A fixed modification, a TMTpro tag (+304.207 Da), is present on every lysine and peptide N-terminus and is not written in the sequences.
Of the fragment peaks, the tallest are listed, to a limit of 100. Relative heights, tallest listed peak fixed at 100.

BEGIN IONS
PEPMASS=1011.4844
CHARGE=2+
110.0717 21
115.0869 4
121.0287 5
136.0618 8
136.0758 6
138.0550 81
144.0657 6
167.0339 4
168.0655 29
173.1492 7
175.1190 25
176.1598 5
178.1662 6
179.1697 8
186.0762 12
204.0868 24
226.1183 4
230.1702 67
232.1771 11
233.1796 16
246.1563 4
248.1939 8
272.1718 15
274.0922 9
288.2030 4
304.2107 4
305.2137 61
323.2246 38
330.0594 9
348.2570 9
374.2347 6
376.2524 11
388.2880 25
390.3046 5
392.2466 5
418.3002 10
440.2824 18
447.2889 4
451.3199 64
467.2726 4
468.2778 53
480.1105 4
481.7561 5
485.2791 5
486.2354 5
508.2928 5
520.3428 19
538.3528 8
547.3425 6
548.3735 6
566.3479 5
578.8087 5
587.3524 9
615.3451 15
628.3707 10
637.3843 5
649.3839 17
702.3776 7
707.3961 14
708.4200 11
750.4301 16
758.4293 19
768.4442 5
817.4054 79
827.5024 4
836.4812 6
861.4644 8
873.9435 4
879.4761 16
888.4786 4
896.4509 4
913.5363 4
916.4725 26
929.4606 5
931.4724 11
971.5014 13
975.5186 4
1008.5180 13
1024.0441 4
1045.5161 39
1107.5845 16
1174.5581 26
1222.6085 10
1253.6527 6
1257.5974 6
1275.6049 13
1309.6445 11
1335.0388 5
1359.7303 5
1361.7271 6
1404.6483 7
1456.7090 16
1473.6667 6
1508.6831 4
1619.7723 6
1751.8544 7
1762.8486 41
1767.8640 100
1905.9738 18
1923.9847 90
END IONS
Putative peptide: YFSDVEETES[Phospho]K (confidence 0.99)
PTMs: phosphorylation on S10; Molecular formula: C74[13C]14H135N14[15N]4O33P; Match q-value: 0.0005; Protein: Xin actin-binding repeat-containing protein 2 (XIRP2, A4UGR9); Observed mass: 2020.954 Da; Residues whose order the peaks leave open: none
Fragment annotation: y1 451.32, b1 468.28, b2 615.35, b3 702.38, b4 817.41, b5 916.47, b6 1045.52, b7 1174.56, b8 1275.60, b9 1404.65, y2-H3PO4 520.34, y3-H3PO4 649.38, y4-H3PO4 750.43, y5-H3PO4 879.48, y6-H3PO4 1008.52, y7-H3PO4 1107.58, y8-H3PO4 1222.61, y9-H3PO4 1309.64, y10-H3PO4 1456.71, b8-H2O 1257.60, b10-H3PO4 1473.67, a1 440.28, a2 587.35, a5 888.48, Y immonium 136.08, tag ion 305.21

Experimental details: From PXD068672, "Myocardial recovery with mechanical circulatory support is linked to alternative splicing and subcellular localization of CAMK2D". The sample comes from Homo sapiens. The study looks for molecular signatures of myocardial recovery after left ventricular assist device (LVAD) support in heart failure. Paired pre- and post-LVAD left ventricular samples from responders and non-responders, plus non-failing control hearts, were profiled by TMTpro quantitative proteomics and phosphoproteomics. Experimental condition: material: left ventricular myocardium. Digested with trypsin. Instrument | Q Exactive HF-X. The software merged each recognised isotope cluster into one peak at charge 1.